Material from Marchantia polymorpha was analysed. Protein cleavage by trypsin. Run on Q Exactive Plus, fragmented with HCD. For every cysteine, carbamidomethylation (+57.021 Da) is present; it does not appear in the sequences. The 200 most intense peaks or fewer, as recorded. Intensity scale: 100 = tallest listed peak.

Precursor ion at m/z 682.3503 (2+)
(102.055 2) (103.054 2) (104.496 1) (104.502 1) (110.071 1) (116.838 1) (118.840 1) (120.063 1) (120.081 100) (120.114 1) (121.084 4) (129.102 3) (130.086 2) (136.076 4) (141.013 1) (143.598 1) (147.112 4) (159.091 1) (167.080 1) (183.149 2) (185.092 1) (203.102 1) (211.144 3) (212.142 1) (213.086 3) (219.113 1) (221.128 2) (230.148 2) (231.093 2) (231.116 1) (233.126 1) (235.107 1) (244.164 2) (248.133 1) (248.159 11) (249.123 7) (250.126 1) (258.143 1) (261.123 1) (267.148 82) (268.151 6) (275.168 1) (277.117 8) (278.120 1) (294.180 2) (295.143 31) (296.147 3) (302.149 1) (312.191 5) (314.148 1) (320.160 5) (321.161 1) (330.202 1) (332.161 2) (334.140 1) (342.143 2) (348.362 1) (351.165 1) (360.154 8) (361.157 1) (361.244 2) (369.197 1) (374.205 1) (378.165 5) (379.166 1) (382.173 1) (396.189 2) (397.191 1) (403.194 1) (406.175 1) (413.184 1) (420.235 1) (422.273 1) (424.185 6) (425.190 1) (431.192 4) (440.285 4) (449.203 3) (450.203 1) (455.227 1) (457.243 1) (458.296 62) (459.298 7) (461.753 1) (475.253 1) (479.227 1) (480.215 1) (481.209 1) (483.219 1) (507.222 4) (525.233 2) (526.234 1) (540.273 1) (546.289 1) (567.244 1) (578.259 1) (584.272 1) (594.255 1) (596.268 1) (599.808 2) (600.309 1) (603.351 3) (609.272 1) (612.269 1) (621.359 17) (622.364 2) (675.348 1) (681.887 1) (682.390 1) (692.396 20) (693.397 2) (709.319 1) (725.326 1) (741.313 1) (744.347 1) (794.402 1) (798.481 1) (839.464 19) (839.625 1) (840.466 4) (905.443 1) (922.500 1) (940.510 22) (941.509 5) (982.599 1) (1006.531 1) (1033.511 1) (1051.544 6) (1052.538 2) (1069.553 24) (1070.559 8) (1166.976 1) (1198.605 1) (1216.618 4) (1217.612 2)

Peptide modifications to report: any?
No modification to report.

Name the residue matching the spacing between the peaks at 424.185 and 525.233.
Subtraction gives 101.048, which matches the residue mass of threonine (T) (101.048).

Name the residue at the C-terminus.
Residue: lysine (K).

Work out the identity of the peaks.
| m/z | ion |
|---|---|
| 102.055 | immonium E |
| 120.081 | immonium F |
| 121.084 | immonium F isotope |
| 129.102 | y1-H2O |
| 130.086 | y1-NH3 |
| 136.076 | immonium Y |
| 147.112 | y1 |
| 183.149 | int. PL-CO |
| 211.144 | int. PL |
| 219.113 | int. FA |
| 221.128 | int. TF-CO |
| 230.148 | y2-H2O |
| 233.126 | int. YP-CO |
| 235.107 | int. AY |
| 248.159 | y2 |
| 249.123 | int. TF |
| 250.126 | int. TF isotope |
| 261.123 | int. YP |
| 267.148 | a2 |
| 268.151 | a2 isotope |
| 277.117 | int. FE |
| 278.120 | int. FE isotope |
| 294.180 | int. PLT-H2O |
| 295.143 | b2 |
| 296.147 | b2 isotope |
| 302.149 | int. TFA-H2O |
| 312.191 | int. PLT |
| 320.160 | int. TFA |
| 321.161 | int. TFA isotope |
| 332.161 | int. AYP |
| 360.154 | int. FET-H2O |
| 361.157 | int. FET-H2O isotope |
| 361.244 | y3 |
| 374.205 | int. YPL |
| 378.165 | int. FET |
| 379.166 | int. FET isotope |
| 382.173 | int. FAY |
| 396.189 | a3 |
| 397.191 | a3 isotope |
| 406.175 | b3-H2O |
| 420.235 | y7++ |
| 424.185 | b3 |
| 425.190 | b3 isotope |
| 440.285 | y4-H2O |
| 449.203 | int. ETFA |
| 450.203 | int. ETFA isotope |
| 458.296 | y4 |
| 459.298 | y4 isotope |
| 461.753 | y8-H2O++ |
| 475.253 | int. YPLT |
| 479.227 | int. FAYP |
| 483.219 | int. TFAY |
| 507.222 | b4-H2O |
| 525.233 | b4 |
| 526.234 | b4 isotope |
| 599.808 | y10-H2O++ |
| 600.309 | y10-H2O++ isotope |
| 603.351 | y5-H2O |
| 621.359 | y5 |
| 622.364 | y5 isotope |
| 692.396 | y6 |
| 693.397 | y6 isotope |
| 725.326 | b6-H2O |
| 839.464 | y7 |
| 840.466 | y7 isotope |
| 922.500 | y8-H2O |
| 940.510 | y8 |
| 941.509 | y8 isotope |
| 1051.544 | y9-H2O |
| 1052.538 | y9-H2O isotope |
| 1069.553 | y9 |
| 1070.559 | y9 isotope |
| 1198.605 | y10-H2O |
| 1216.618 | y10 |
| 1217.612 | y10 isotope |

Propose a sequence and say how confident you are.
FFETFAYPLTK
Confidence in the match: confident, 99%

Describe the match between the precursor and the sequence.
Theory gives m/z 682.3503; the error is then 0.0 ppm.

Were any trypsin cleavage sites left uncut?
Missed cleavages: none.

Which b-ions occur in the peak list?
b2, b3 and b4.